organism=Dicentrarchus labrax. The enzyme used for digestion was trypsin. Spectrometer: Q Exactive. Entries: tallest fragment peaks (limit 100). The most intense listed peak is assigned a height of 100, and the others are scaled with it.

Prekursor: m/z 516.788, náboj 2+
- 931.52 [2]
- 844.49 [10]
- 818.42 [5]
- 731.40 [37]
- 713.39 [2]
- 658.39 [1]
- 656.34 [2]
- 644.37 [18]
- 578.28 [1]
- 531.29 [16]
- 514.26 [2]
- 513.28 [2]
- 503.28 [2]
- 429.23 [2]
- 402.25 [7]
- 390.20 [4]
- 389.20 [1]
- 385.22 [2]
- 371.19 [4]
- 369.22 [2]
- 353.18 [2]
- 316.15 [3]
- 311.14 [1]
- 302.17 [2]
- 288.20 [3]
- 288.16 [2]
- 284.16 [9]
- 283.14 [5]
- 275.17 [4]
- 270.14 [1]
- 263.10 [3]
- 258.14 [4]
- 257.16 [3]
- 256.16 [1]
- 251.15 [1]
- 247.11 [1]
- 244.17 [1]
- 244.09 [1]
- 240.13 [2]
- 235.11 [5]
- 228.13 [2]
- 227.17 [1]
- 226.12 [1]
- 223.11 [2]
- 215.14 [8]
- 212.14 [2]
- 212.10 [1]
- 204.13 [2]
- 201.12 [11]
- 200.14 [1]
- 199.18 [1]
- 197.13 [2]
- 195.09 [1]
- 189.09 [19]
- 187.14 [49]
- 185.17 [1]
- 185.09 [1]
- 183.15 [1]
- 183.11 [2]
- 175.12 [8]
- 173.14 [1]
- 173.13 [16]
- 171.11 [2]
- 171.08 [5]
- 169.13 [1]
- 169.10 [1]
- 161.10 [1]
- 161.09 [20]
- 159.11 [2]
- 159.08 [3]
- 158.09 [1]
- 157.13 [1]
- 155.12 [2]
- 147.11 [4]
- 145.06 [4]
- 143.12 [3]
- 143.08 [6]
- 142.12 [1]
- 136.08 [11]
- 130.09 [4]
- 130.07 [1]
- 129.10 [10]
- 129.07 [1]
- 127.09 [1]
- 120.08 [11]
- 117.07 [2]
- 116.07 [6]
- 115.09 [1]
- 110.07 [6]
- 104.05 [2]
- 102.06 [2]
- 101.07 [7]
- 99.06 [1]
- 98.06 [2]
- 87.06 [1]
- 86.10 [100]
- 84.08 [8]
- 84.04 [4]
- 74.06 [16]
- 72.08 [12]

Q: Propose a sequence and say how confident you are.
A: TSLSIENLR
Certainty: 0.99

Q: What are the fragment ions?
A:
- imm L/I, 86.10
- y_6, 731.40
- a_2, 161.09
- b_2, 189.09
- y_5, 644.37
- int(SL-CO), 173.13
- a_1, 74.06
- y_4, 531.29
- int(SL), 201.12
- y_7, 844.49
- b_3-H2O, 284.16
- y_1, 175.12
- y_3, 402.25
- b_2-H2O, 171.08
- imm E-H2O, 84.04
- b_4-H2O, 371.19
- y_2, 288.20
- y_3-NH3, 385.22
- y_6-H2O, 713.39
- int(SL-H2O), 183.11
- b_3, 302.17
- imm E, 102.06
- y_8, 931.52
- int(NL), 228.13
- y_4-NH3, 514.26
- y_4-H2O, 513.28
- int(SLS), 288.16
- y_1-NH3, 158.09
- int(SLS-H2O), 270.14
- int(NL-CO), 200.14
- b_4, 389.20
- imm N, 87.06
- int(EN), 244.09

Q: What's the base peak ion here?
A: The peak at m/z 86.10 is imm L/I: the immonium ion of leucine or isoleucine.

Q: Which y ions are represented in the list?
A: y1, y2, y3, y4, y5, y6, y7 and y8.

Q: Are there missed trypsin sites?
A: The peptide contains none.

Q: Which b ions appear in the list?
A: b2, b3 and b4.